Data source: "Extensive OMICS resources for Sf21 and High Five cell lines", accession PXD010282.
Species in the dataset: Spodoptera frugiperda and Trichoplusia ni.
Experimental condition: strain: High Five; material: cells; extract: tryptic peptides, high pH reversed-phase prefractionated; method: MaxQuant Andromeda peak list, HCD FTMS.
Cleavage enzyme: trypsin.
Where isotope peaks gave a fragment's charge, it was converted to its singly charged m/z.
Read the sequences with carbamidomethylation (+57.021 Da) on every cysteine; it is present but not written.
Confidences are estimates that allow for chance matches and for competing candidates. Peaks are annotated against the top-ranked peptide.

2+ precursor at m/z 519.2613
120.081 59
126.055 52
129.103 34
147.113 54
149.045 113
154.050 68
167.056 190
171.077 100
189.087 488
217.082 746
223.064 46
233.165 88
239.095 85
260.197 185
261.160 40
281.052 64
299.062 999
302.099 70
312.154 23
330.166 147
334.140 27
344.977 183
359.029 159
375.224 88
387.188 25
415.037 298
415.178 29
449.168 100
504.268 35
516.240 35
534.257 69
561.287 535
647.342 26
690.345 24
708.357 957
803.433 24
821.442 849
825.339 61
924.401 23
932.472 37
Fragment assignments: 147.113 y1; 260.197 y2; 375.224 y3; 504.268 y4; 561.287 y5; 708.357 y6; 821.442 y7; 217.082 b2; 330.166 b3; 534.257 b5; 129.103 y1-H2O; 690.345 y6-H2O; 803.433 y7-H2O; 932.472 y8-H2O; 312.154 b3-H2O; 189.087 a2; 233.165 int LF-CO; 261.160 int LF; 302.099 int GED; 334.140 int FGE; 449.168 int FGED; 120.081 immonium F
Rank 1: SELFGEDLK
Est. probability: 0.99
Mass error: +0.3 ppm
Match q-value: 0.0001
Protein: glutamate synthase (NADH) (LOC113502498, A0A7E5WIC2)
Neutral mass: 1036.508 Da
Order not fixed by the main ion series: S1-E2